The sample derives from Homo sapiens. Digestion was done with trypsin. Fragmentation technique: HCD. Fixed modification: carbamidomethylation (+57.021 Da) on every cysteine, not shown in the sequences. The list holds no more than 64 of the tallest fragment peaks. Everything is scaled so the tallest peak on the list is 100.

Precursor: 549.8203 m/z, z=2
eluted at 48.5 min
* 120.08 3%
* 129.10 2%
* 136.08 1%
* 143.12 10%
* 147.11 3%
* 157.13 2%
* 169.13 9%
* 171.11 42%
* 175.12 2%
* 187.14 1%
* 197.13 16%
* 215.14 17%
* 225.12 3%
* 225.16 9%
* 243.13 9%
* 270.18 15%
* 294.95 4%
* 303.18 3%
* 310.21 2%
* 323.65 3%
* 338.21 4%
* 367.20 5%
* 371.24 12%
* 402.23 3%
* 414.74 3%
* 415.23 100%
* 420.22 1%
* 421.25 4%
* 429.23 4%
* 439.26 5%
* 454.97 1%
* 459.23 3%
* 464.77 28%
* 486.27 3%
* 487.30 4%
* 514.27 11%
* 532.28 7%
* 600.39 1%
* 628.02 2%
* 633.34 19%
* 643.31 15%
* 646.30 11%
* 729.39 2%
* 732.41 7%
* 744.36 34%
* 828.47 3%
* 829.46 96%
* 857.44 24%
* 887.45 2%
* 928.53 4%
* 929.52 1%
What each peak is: {"immonium F": 120.08, "a2+": 143.12, "int(VP-CO)": 169.13, "b2+": 171.11, "y1+": 175.12, "int(VP)": 197.13, "b3+": 270.18, "y3+": 371.24, "y7++": 415.23, "int(PVFN(+0.98))": 459.23, "y8++": 464.77, "y4+": 486.27, "y5+": 633.34, "y6+": 732.41, "y7+": 829.46, "y8+": 928.53}
Rank 1: AVVPVFN(+0.98)PVR - 0.99
Chemical formula: C52H83N13O13; Monoisotopic mass: 1097.6233 Da; Intensity explained: 64%; Bonds covered: 7 of 9; Residues whose order the peaks leave open: A1-V2, P8-V9